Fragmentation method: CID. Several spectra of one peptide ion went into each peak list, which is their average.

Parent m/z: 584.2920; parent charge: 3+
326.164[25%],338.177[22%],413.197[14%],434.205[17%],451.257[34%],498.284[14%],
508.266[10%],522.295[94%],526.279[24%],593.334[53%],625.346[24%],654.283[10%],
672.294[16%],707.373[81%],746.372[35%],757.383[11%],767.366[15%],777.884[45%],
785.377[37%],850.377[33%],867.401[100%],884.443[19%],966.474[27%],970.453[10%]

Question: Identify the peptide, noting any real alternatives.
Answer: AGMPLDSLVC[Carbamidomethyl]NAAIYR
Confidence in the match: 99%
Other possibilities: n/a

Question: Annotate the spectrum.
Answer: {"int. PLD": 326.164, "y2": 338.177, "int. PLDS": 413.197, "y7++": 434.205, "y3": 451.257, "y4": 522.295, "int. PLDSL": 526.279, "y5": 593.334, "int. PLDSLV": 625.346, "b7-H2O": 654.283, "b7": 672.294, "y6": 707.373, "y13++": 746.372, "a8": 757.383, "b8-H2O": 767.366, "b8": 785.377, "y7-NH3": 850.377, "y7": 867.401, "b9": 884.443, "y8": 966.474}

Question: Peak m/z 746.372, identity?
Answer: Ion y13++ is the peak at m/z 746.372: the last 13 residues (PLDSLVCNAAIYR), charge 2+.

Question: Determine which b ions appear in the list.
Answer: b7, b8 and b9.